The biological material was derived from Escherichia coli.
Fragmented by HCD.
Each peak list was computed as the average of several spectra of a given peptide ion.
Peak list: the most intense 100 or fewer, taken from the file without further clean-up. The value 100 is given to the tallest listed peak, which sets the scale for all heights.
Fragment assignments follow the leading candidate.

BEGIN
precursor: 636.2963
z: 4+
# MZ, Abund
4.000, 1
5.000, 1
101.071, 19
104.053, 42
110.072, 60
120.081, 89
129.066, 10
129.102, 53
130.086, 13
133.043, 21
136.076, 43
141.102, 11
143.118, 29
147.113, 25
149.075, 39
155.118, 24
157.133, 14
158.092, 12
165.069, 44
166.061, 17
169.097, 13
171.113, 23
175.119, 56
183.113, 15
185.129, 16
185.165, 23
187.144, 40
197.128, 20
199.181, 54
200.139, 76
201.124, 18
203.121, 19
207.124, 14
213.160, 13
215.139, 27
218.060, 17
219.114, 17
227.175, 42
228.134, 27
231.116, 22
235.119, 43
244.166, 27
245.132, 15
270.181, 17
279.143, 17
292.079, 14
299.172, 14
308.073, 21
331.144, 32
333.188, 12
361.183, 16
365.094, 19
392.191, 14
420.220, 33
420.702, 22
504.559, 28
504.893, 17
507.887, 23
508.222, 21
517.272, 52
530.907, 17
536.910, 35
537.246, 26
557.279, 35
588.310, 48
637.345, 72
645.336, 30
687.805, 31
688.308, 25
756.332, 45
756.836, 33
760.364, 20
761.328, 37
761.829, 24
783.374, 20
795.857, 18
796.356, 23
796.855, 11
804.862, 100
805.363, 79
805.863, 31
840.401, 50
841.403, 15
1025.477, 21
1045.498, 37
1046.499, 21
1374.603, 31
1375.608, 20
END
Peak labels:
175.119	y1
333.188	y3
420.220	y4
557.279	y5
279.143	y5++
783.374	y7
392.191	y7++
840.401	y8
420.702	y8++
1025.477	y10
1374.603	y13
687.805	y13++
756.332	y14++
504.559	y14+++
804.862	y15++
536.910	y15+++
308.073	b2
365.094	b3
158.092	y1-NH3
795.857	y15-H2O++
270.181	internal GLV
331.144	internal C(+57.02)GL
101.071	imm Q
104.053	imm M
110.072	imm H
133.043	imm C(cam)
136.076	imm Y
504.893	y14+++ isotope
537.246	y15+++ isotope
688.308	y13++ isotope
756.836	y14++ isotope
796.356	y15-H2O++ isotope
796.855	y15-H2O++ 2nd isotope
805.363	y15++ isotope
805.863	y15++ 2nd isotope
841.403	y8 isotope
1375.608	y13 isotope
Assignment: M(+15.99)C(+57.02)GLVMLLPHGYEGQGPEHSSAR
Posterior probability: 80%
Also possible: MC(+57.02)GLVM(+15.99)LLPHGYEGQGPEHSSAR (15%)
Species: Escherichia coli